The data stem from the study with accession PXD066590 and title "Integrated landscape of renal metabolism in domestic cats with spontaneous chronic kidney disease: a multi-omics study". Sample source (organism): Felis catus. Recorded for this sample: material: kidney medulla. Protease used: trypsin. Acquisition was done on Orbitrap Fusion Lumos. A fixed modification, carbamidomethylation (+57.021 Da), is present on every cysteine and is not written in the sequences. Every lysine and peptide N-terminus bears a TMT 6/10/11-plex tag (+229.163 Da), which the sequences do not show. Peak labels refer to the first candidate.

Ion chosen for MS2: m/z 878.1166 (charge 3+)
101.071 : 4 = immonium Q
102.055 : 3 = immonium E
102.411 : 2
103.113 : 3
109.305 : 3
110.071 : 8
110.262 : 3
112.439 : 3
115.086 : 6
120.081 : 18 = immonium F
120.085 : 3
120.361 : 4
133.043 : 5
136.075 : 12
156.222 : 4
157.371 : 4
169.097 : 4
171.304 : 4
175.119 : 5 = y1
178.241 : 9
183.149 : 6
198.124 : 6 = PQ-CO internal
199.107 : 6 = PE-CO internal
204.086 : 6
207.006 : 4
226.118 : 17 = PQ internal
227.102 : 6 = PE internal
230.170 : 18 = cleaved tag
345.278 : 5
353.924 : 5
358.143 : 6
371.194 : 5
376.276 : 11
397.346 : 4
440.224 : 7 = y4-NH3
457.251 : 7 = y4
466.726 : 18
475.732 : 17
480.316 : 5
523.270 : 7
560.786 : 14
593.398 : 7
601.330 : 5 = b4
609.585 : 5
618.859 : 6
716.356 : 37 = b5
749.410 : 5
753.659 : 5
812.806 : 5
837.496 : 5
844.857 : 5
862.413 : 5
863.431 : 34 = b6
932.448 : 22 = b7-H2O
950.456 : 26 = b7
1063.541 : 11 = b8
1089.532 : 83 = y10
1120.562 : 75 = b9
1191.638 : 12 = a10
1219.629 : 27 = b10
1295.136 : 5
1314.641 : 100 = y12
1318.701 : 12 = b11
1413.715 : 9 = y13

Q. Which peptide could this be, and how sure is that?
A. GWAGDFSLGVVPQPEATFSPGQR
Probability correct: 0.99